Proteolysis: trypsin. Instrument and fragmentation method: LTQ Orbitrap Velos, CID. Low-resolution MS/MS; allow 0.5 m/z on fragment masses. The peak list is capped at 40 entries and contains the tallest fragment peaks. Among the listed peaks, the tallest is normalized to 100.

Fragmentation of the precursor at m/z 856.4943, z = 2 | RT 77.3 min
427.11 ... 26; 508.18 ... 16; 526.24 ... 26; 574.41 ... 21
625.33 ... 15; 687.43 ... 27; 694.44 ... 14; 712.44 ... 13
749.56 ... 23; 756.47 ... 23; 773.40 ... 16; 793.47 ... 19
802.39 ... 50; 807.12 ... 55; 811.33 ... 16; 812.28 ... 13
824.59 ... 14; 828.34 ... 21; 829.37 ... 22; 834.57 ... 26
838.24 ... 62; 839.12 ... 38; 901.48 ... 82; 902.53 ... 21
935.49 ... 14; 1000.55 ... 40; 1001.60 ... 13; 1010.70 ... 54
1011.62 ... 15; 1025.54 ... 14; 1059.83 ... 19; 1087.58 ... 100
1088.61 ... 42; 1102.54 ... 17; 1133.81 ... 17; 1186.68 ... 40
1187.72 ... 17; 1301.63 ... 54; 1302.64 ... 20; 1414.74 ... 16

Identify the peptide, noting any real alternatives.
VPTLDVSVVDLTVNLK (firm, 99%)

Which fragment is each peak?
mz,ion
508.18,b5-H2O
526.24,b5
574.41,y5
625.33,b6
687.43,y6
694.44,b7-H2O
712.44,b7
749.56,y14-H2O^2
793.47,b8-H2O
802.39,y7
807.12,y15^2
811.33,b8
901.48,y8
902.53,y8 iso1
1000.55,y9
1001.60,y9 iso1
1025.54,b10
1087.58,y10
1088.61,y10 iso1
1186.68,y11
1187.72,y11 iso1
1301.63,y12
1302.64,y12 iso1
1414.74,y13